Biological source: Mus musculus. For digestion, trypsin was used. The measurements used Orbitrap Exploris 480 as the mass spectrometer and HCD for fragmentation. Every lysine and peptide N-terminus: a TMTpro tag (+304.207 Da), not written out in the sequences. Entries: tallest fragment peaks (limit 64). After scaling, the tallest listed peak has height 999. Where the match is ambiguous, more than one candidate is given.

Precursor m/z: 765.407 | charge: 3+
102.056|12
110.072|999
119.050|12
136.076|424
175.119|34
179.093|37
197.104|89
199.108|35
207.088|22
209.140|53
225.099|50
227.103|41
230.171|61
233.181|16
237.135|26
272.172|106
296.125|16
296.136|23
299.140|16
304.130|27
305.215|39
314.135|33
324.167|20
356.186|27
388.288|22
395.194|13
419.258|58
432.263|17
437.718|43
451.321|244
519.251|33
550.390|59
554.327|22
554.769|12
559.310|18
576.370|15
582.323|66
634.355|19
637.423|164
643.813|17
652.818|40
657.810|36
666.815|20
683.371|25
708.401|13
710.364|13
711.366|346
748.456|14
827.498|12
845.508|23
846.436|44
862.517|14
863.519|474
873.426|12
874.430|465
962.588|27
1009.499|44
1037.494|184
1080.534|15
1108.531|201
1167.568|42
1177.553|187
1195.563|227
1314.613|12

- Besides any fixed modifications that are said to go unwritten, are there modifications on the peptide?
  No.

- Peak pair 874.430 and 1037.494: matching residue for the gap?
  Between the peaks lies a gap of 163.064, matching tyrosine (Y), for which the residue mass is 163.063.

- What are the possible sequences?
  NYEYYASHVPESVK (secure, 99%)

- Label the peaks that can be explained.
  [(102.056, "Imm-E"), (110.072, "Imm-H"), (136.076, "Imm-Y"), (197.104, "internal SH-CO"), (199.108, "internal PE-CO"), (207.088, "internal SH-H2O"), (209.140, "internal HV-CO"), (225.099, "internal SH"), (227.103, "internal PE"), (237.135, "internal HV"), (296.125, "internal PES-H2O"), (296.136, "internal ASH"), (305.215, "tag ion"), (314.135, "internal PES"), (324.167, "internal SHV"), (419.258, "b1"), (432.263, "y5^2+"), (451.321, "y1"), (550.390, "y2"), (554.327, "a2"), (582.323, "b2"), (637.423, "y3"), (657.810, "b8-H2O^2+"), (666.815, "b8^2+"), (683.371, "a3"), (711.366, "b3"), (748.456, "y4-H2O"), (845.508, "y5-H2O"), (846.436, "a4"), (863.519, "y5"), (874.430, "b4"), (962.588, "y6"), (1009.499, "a5"), (1037.494, "b5"), (1080.534, "a6"), (1108.531, "b6"), (1167.568, "a7"), (1177.553, "b7-H2O"), (1195.563, "b7"), (1314.613, "b8-H2O")]

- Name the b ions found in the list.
  b1, b2, b3, b4, b5, b6, b7 and b8.

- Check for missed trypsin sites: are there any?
  None.

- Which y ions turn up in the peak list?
  y1, y2, y3, y5 and y6.